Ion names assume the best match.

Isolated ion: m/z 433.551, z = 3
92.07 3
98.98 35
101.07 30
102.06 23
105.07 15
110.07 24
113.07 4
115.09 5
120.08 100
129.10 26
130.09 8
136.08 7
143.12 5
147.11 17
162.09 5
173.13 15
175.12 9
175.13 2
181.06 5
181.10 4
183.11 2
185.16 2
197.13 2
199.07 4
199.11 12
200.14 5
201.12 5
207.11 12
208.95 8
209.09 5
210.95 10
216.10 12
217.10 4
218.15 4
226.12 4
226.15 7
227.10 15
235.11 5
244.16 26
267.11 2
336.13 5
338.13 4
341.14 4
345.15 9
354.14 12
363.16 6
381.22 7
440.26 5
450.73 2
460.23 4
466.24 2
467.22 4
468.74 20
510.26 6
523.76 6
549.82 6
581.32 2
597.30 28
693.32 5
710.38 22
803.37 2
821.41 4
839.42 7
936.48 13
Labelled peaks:
mz,ion
120.08,immonium F
101.07,immonium Q
597.30,y5
244.16,y2
129.10,y1-H2O
110.07,immonium H
102.06,immonium E
710.38,y6
468.74,y8++
147.11,y1
227.10,PE internal
173.13,LS-CO internal
936.48,y8
354.14,SEH internal
207.11,a2
216.10,SQ internal
199.11,PE-CO internal
345.15,b3-H2O
130.09,y1-NH3
839.42,y7
226.15,y2-H2O
381.22,y3
363.16,b3
523.76,y9-H2O++
510.26,y4
693.32,PELSEH internal
201.12,LS internal
336.13,SEH-H2O internal
235.11,b2
209.09,PE-H2O internal
467.22,LSEH internal
217.10,b2-H2O
226.12,QP internal
821.41,y7-H2O
267.11,EH internal
183.11,LS-H2O internal
Best candidate: FSQPELSEHPK
ID confidence: high, 99%
PTMs: none | Chemical formula: C58H87N15O19 | Neutral mass: 1297.631 Da | Residues whose order the peaks leave open: F1-S2

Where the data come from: The sample was taken from Homo sapiens. Recorded for this sample: material: extracellular vesicles from monocyte-derived macrophages. Proteolytic enzyme: trypsin. Peptide fragmentation: HCD.